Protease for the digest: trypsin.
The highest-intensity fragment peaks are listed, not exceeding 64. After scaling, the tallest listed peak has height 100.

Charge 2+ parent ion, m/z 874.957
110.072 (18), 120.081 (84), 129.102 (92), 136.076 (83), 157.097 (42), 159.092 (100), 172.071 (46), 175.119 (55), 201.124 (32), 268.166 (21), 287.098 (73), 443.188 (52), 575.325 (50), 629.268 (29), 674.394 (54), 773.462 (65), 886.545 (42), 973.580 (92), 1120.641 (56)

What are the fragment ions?
175.119 -> y1 +R | 575.325 -> y5 | 674.394 -> y6 +V | 773.462 -> y7 +V | 886.545 -> y8 +I | 973.580 -> y9 +S | 1120.641 -> y10 +F | 157.097 -> b1 +(carb)-L | 443.188 -> b4 +NGD | 629.268 -> b5 +W | 129.102 -> a1 | 172.071 -> internal NG | 201.124 -> internal SI | 287.098 -> internal NGD | 120.081 -> imm(F) | 159.092 -> imm(W)

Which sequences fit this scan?
(carb)-LNGDWFSIVVASNKR 90%

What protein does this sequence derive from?
Major urinary protein (P02761), residues 34 to 48; number of other genes with the same peptide: 8.

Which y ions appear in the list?
y1, y5, y6, y7, y8, y9 and y10.

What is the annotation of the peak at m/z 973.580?
The ion y9 gives the peak at m/z 973.580; it corresponds to the last 9 residues (SIVVASNKR), charge 1+.

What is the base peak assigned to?
It is imm(W) at m/z 159.092: the immonium ion of tryptophan.